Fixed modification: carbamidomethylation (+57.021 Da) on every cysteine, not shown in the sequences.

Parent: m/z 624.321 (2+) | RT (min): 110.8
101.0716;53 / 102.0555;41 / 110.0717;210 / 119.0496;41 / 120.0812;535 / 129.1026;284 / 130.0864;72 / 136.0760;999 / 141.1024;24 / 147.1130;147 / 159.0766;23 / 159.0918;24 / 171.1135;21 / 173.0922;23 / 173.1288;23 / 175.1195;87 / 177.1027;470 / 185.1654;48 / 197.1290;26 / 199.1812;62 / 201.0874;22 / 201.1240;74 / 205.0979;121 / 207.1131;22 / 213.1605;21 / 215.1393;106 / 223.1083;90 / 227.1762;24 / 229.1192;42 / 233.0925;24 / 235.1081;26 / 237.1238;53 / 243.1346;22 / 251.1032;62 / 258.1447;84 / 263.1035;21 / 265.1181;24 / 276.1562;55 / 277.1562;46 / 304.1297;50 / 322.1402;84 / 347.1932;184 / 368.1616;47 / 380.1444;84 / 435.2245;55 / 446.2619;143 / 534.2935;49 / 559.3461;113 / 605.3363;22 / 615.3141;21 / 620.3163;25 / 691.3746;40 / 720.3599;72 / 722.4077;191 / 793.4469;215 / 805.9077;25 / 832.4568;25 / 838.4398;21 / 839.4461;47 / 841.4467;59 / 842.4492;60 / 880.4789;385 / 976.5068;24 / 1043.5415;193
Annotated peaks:
102.0555	immonium E
120.0812	immonium F
129.1026	y1-H2O
130.0864	y1-NH3
136.0760	immonium Y
147.1130	y1
159.0766	internal SA
171.1135	internal VA
173.0922	internal AE-CO
177.1027	a2
185.1654	internal LV-CO
201.0874	internal AE
205.0979	b2
207.1131	internal AY-CO
213.1605	internal LV
223.1083	internal YS-CO
233.0925	internal YS-H2O
235.1081	internal AY
251.1032	internal YS
258.1447	y2-H2O
276.1562	y2
277.1562	internal YL
304.1297	internal YSA-H2O
322.1402	internal YSA
347.1932	y3
368.1616	b3
435.2245	internal SAYL
446.2619	y4
559.3461	y5
615.3141	prec-H2O^2
722.4077	y6
793.4469	y7
880.4789	y8
1043.5415	y9
Best match: GFYSAYLVAEK
Posterior probability: 99%
Mods: none | Bond coverage: 9 of 10 | Precursor neutral mass: 1246.627 Da

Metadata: The biological source of the sample is Homo sapiens. Sample conditions: material: stimulated saliva; extract: LysC and trypsin digest; method: nano-LC C18 reversed phase, Q Exactive HF, top12 DDA HCD. The data were collected using HCD fragmentation.